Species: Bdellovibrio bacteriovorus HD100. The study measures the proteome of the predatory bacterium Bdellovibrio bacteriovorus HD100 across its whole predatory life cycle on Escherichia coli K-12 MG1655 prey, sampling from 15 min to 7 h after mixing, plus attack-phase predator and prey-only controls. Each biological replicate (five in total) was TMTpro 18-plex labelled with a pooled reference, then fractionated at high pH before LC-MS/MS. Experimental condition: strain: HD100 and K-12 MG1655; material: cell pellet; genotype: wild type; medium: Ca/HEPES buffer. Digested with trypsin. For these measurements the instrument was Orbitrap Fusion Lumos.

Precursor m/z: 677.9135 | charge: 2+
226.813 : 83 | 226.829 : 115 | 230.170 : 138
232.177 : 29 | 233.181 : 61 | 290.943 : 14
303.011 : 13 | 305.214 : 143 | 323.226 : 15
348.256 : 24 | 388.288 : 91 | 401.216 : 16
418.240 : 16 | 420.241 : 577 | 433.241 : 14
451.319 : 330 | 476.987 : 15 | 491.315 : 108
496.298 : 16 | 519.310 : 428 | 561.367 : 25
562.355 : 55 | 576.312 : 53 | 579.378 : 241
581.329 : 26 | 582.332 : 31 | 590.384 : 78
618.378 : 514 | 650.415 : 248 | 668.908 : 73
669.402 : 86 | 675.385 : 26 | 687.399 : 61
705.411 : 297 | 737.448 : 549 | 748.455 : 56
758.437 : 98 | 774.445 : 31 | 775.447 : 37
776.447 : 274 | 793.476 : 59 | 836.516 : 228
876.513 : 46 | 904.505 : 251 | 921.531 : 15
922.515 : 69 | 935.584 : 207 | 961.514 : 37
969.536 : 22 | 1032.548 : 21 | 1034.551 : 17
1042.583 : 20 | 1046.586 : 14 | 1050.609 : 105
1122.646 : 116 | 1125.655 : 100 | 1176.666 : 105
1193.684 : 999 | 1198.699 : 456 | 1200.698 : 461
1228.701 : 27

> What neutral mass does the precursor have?
The value is 1353.812 Da, the product of (m/z − 1.00728) and 2.

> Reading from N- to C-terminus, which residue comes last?
Lysine, i.e. K.

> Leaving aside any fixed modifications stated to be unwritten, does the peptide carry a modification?
Yes, modified as follows: a TMTpro tag on the N-terminus and a TMTpro tag on K7.

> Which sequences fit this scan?
(tmtpro)-DVVSAQK(tmtpro) [99%]

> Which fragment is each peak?
305.21 intact tag, 420.24 b1, 451.32 y1, 491.32 a2, 519.31 b2, 561.37 y2-H2O, 562.36 y2-NH3, 579.38 y2, 590.38 a3, 618.38 b3, 650.42 y3, 668.91 parent-H2O^2, 669.40 parent-NH3^2, 687.40 b4-H2O, 705.41 b4, 737.45 y4, 748.46 a5, 758.44 b5-H2O, 776.45 b5, 836.52 y5, 876.51 a6, 904.51 b6, 935.58 y6